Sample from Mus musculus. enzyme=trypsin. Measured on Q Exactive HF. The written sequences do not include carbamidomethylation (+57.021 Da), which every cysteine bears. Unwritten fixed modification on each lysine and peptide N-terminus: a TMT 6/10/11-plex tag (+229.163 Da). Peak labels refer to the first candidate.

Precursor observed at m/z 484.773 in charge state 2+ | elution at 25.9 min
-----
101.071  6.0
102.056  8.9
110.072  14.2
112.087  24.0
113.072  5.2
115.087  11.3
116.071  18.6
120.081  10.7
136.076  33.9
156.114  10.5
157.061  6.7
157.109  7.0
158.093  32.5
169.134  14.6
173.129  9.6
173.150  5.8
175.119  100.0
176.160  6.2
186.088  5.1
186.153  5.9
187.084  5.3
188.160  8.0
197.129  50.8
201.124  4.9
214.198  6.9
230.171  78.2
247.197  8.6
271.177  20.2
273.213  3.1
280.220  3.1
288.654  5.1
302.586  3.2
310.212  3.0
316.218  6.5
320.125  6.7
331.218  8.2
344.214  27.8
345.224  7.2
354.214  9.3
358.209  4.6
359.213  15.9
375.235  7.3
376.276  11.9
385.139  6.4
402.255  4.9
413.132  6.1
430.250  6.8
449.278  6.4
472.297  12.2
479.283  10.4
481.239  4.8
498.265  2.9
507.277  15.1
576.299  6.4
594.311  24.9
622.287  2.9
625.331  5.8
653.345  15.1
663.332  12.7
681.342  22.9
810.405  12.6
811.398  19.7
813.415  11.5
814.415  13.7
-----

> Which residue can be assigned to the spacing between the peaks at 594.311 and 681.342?
Subtraction gives 87.031, which matches the residue mass of serine (S) (87.032).

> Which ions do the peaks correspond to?
| m/z | ion |
|---|---|
| 175.119 | y1 |
| 375.235 | y3 |
| 625.331 | y5 |
| 344.214 | b2 |
| 594.311 | b4 |
| 681.342 | b5 |
| 157.109 | y1-H2O |
| 158.093 | y1-NH3 |
| 271.177 | y2-NH3 |
| 358.209 | y3-NH3 |
| 576.299 | b4-H2O |
| 663.332 | b5-H2O |
| 316.218 | a2 |
| 653.345 | a5 |
| 112.087 | Imm-R-NH3 |
| 136.076 | Imm-Y |
| 230.171 | tag ion |

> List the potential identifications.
{"GGSYSLR": "high"}